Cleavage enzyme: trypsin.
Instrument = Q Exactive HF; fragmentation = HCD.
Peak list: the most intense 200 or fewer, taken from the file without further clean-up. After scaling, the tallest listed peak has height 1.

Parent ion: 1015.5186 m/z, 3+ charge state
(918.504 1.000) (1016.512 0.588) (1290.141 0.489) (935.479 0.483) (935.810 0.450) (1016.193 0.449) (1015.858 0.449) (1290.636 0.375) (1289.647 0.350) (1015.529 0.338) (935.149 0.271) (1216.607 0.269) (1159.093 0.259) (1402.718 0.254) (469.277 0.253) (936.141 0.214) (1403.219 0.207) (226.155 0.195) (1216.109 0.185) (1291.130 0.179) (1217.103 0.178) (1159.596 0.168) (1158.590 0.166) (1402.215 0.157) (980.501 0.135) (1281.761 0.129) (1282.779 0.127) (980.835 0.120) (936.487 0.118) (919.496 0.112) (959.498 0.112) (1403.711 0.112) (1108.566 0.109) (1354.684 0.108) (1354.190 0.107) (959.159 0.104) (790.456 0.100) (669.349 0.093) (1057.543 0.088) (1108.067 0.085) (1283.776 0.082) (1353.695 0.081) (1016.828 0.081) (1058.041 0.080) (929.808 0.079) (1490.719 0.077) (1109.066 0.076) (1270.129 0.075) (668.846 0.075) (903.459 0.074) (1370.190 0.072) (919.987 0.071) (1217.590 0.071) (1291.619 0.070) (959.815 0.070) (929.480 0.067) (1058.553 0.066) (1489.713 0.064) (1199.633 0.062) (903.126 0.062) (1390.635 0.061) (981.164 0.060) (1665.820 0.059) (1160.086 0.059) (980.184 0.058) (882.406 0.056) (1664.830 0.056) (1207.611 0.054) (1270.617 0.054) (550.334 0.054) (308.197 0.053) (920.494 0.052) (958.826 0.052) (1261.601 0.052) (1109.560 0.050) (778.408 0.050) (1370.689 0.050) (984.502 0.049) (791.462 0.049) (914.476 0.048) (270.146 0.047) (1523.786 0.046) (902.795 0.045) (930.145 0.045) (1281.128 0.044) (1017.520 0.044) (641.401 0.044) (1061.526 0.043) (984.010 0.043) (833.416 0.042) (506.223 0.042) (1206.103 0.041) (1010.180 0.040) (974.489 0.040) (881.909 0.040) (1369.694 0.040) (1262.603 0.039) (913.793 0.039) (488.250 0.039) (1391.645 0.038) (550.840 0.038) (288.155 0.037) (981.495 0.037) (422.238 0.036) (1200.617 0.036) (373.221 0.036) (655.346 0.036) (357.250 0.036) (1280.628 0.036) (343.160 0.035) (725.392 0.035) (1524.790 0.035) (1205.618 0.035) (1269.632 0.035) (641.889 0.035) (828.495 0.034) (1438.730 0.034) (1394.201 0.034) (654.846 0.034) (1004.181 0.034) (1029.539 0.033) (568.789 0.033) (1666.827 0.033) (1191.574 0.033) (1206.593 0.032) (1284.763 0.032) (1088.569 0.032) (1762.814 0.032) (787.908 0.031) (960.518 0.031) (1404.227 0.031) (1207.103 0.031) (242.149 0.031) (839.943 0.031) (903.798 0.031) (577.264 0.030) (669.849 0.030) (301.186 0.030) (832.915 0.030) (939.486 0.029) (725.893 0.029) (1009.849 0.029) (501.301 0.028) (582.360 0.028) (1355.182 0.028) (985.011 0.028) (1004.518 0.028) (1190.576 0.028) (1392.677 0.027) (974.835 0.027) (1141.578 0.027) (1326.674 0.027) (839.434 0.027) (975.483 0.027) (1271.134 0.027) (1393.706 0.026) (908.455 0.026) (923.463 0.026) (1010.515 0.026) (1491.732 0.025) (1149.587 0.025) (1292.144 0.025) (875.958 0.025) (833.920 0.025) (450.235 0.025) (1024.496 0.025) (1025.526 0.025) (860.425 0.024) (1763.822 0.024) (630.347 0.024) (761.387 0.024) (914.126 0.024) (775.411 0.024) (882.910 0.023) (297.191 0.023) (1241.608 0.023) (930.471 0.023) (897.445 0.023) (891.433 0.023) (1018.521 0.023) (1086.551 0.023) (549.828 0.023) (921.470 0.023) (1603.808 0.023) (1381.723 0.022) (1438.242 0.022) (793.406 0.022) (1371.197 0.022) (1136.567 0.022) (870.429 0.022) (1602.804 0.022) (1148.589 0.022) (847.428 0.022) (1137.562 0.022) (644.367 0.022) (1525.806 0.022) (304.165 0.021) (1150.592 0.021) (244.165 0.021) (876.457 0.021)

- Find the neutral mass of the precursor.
  3043.534 Da, calculated as (m/z − 1.00728) × 3.

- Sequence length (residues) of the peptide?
  27 amino acid residues.

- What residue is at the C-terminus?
  Arginine [R].

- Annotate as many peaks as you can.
  1290.141 y(22)^2+i
935.479 y(24)^3+i
935.810 y(24)^3+2i
1016.193 precursor^3+2i
1015.858 precursor^3+i
1290.636 y(22)^2+2i
1289.647 y(22)^2
1015.529 precursor^3
935.149 y(24)^3
1216.607 y(21)^2+i
1159.093 y(20)^2+i
1402.718 y(24)^2+i
936.141 y(24)^3+3i
1403.219 y(24)^2+2i
1216.109 y(21)^2
1291.130 y(22)^2+3i
1217.103 y(21)^2+2i
1159.596 y(20)^2+2i
1158.590 y(20)^2
1402.215 y(24)^2
959.498 y(25)^3+2i
1403.711 y(24)^2+3i
1108.566 y(19)^2+i
1354.684 y(23)^2+2i
1354.190 y(23)^2+i
959.159 y(25)^3+i
1057.543 y(18)^2
1108.067 y(19)^2
1353.695 y(23)^2
1058.041 y(18)^2+i
1109.066 y(19)^2+2i
1207.611 b(11)
958.826 y(25)^3
1109.560 y(19)^2+3i
1523.786 y(13)
1281.128 y(22)-H2O^2+i
1061.526 b(10)-NH3
984.010 y(17)^2
1010.180 precursor-NH3^3+i
488.250 PKFD internal
373.221 PKF internal
655.346 y(11)-NH3^2+i
1280.628 y(22)-H2O^2
1524.790 y(13)+i
828.495 y(7)
1394.201 y(24)-NH3^2+i
654.846 y(11)-NH3^2
1191.574 b(11)-NH3+i
242.149 b(3)
1009.849 precursor-NH3^3
1355.182 y(23)^2+3i
1190.576 b(11)-NH3
1393.706 y(24)-NH3^2
1010.515 precursor-NH3^3+2i
1149.587 y(20)-H2O^2
875.958 y(15)^2
860.425 b(16)^2
761.387 b(14)^2
297.191 APK internal
644.367 y(5)
1525.806 y(13)+2i
304.165 y(2)
876.457 y(15)^2+i

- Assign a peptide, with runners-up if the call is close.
  GLAPKFDTTFESARPTQTHMALVQLER, highly likely, 90%